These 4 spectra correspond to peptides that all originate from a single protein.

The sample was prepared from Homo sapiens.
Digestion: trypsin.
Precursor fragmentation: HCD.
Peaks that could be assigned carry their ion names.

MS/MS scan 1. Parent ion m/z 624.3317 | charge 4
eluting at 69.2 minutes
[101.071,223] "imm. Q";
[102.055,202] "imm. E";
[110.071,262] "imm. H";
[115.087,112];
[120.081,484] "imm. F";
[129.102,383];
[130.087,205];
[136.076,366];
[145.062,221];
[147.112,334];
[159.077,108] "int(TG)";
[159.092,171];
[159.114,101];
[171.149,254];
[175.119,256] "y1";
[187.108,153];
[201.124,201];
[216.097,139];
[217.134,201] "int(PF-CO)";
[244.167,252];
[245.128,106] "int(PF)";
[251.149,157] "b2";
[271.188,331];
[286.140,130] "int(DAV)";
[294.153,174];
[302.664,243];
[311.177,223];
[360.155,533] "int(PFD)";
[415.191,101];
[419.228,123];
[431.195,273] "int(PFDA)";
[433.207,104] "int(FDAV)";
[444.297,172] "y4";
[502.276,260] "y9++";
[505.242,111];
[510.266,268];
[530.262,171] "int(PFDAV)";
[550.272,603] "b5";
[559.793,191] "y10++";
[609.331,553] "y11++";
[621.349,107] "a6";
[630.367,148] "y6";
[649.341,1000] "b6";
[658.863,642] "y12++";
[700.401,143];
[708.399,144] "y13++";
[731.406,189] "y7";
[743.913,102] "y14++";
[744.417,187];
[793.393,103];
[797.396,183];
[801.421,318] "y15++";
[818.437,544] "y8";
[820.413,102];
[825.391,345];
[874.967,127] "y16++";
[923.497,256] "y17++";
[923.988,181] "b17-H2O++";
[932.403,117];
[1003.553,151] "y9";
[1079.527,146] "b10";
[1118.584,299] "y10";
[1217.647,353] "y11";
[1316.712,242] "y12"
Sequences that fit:
* IHGQNVPFDAVVVDK(cam)STGEGVIR, 0.90

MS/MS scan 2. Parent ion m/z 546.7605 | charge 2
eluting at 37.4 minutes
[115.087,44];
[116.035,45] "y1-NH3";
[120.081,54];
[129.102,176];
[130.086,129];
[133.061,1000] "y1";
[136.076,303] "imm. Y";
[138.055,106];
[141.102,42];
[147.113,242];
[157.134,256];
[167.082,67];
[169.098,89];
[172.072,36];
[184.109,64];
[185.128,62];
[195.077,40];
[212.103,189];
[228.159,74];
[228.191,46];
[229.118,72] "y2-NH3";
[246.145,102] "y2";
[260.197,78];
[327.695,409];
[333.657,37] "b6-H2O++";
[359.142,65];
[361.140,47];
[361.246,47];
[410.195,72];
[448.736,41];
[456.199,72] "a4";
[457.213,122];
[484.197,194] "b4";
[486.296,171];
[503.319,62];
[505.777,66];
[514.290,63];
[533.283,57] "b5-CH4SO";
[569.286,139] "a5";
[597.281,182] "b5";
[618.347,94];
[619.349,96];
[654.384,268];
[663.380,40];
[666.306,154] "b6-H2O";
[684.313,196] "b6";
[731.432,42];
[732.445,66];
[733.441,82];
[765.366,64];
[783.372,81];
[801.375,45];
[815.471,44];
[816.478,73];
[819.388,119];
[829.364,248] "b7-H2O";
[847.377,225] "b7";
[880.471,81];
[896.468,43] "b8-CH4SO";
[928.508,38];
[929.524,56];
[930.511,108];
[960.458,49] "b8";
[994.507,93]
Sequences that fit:
* AM(ox)QHISYLN, 0.95

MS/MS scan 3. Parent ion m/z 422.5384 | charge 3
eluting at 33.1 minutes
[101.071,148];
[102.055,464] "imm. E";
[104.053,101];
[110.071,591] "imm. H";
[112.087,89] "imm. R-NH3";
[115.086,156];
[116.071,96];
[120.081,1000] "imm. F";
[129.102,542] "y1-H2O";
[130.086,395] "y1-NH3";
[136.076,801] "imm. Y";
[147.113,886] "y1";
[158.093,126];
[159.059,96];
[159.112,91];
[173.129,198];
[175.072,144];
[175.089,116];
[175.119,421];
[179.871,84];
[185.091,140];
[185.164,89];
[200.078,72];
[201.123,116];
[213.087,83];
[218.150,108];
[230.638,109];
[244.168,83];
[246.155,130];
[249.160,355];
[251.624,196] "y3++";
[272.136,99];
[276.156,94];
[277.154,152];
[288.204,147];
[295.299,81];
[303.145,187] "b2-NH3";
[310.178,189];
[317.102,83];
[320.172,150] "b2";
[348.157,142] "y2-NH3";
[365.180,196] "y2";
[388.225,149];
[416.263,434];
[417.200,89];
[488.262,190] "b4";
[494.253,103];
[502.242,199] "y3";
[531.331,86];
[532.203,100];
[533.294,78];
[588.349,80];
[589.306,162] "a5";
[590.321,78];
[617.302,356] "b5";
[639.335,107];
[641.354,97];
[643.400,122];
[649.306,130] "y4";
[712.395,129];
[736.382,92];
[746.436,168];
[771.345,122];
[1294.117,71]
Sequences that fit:
* YRPAEFHW(diox)K, 0.90

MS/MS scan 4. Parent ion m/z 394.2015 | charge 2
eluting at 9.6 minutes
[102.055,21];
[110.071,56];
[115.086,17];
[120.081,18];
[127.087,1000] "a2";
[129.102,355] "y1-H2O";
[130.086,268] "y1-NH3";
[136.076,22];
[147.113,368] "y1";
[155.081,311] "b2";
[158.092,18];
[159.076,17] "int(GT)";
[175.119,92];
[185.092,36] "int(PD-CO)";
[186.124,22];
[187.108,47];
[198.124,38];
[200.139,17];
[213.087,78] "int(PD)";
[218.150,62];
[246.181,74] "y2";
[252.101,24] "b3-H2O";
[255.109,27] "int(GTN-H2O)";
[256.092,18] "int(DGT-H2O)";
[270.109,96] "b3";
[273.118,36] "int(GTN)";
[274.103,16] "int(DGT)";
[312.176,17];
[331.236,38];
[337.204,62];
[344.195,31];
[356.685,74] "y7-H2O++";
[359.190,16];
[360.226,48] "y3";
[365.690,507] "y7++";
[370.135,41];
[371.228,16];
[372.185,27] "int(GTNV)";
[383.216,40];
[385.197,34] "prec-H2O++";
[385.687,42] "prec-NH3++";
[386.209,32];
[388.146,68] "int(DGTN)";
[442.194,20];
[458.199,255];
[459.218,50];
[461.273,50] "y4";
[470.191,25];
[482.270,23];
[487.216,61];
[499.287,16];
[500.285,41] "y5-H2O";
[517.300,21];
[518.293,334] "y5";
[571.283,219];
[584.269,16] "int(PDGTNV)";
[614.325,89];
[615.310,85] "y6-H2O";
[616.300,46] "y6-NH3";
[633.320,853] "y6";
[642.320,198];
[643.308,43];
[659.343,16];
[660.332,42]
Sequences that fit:
* GPDGTNVK, 0.99

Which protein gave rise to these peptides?
Calsyntenin-1 (CLSTN1, O94985).

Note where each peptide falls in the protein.
IHGQNVPFDAVVVDKSTGEGVIR (89-111), GPDGTNVK (136-143), YRPAEFHWK (441-449), AMQHISYLN (601-609).

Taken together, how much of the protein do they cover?
The coverage comes to 49 of 981 residues, or 5%.